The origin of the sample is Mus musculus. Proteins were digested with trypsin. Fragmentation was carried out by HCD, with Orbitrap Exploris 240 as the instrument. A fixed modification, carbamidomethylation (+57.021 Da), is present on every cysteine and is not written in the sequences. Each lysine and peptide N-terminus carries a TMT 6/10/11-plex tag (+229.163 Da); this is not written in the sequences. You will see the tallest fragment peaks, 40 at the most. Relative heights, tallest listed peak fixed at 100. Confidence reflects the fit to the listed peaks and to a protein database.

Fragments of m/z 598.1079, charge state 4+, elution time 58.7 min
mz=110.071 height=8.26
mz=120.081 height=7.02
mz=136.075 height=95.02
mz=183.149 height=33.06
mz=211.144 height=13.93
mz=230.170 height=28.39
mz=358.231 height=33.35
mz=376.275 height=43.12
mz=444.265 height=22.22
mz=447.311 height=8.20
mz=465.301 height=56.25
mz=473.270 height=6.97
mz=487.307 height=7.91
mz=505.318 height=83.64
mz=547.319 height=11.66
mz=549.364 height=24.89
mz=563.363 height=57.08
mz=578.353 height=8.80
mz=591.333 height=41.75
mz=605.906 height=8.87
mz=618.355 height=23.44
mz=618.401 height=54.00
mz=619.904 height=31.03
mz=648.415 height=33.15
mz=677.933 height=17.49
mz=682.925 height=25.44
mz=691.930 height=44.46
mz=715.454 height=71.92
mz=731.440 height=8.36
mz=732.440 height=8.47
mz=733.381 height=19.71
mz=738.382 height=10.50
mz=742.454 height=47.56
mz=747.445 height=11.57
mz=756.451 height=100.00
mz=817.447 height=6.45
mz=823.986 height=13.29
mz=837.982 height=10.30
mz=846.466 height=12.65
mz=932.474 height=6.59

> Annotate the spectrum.
mz,ion
376.275,y1
505.318,y2
618.401,y3
715.454,y4
358.231,y4++
473.270,b2
465.301,b4++
563.363,b6++
619.904,b7++
648.415,b8++
691.930,b9++
756.451,b10++
837.982,b11++
487.307,y2-H2O
682.925,b9-H2O++
747.445,b10-H2O++
183.149,int(PL-CO)
211.144,int(PL)
136.075,Y immonium
230.170,tag ion

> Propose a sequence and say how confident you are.
1. GWVKPVIGSEYPLEK (confidence 0.99)
Probably mixed in: VDFPQDQLATLTGR (3+), giving b2 444.265, y5 547.319, b3 591.333, y6 618.355, y7 731.440